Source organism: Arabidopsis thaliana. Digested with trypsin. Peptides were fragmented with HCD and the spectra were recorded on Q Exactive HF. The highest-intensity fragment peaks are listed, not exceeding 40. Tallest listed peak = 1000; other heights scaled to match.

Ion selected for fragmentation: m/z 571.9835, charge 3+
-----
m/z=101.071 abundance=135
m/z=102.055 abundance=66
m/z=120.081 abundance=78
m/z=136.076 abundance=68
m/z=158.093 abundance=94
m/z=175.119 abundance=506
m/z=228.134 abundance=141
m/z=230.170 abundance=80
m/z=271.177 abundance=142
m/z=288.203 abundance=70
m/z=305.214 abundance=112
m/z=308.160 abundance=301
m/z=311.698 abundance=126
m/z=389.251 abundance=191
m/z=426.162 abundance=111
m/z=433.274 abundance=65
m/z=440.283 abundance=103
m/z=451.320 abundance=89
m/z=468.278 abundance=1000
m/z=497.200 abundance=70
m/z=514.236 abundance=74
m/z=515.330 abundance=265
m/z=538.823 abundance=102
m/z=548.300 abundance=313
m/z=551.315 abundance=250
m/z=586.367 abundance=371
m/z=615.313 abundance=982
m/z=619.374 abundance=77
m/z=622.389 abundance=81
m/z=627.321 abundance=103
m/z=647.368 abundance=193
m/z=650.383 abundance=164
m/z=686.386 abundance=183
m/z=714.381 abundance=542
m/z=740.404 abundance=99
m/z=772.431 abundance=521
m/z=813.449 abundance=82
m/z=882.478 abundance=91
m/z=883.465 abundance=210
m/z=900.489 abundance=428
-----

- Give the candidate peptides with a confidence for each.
  [TMTpro]-QDVPMVIISHDR (highly likely)

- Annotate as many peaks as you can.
  101.07 is Imm-Q, 158.09 is y1-NH3, 175.12 is y1, 305.21 is tag ion, 433.27 is b1, 514.24 is y4, 548.30 is b2, 619.37 is a3, 627.32 is y5, 647.37 is b3, 740.40 is y6
Probably co-isolated: [TMTpro]-YM[Oxidation]VVQGEAGAVIR (3+), giving 288.20 is y2, 515.33 is y5, 586.37 is y6, 615.31 is b2, 714.38 is b3, 772.43 is y8, 813.45 is b4, 900.49 is y9